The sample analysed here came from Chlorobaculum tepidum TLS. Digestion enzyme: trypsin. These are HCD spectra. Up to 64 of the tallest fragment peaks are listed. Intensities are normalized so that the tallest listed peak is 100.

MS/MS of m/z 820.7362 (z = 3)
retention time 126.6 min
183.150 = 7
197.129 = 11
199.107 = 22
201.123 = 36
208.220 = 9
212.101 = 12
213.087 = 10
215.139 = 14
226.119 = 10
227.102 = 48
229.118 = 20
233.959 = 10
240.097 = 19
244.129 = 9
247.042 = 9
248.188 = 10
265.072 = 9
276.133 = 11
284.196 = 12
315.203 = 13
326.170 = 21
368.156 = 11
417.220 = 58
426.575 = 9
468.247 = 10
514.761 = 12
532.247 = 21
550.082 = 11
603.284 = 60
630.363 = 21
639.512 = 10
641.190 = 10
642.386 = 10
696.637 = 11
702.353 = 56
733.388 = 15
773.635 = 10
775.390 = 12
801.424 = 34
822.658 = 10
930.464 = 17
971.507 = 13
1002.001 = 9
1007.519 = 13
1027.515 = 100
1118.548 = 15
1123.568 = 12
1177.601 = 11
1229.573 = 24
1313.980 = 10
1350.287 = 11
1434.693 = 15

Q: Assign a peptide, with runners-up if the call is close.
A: DKFQTIEQQLSDPEVVADQNR
Probability correct: 99%
Alternative assignments: -

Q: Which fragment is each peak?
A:
417.22: y3
532.25: y4
603.28: y5
702.35: y6
801.42: y7
930.46: y8
1027.52: y9
1229.57: y11
244.13: b2
733.39: b6
1118.55: b9
226.12: b2-H2O
227.10: b2-NH3
197.13: internal TI-H2O
201.12: internal LS
213.09: internal DP
215.14: internal TI
229.12: internal EV
276.13: internal FQ
326.17: internal PEV

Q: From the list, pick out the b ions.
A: b2, b6 and b9.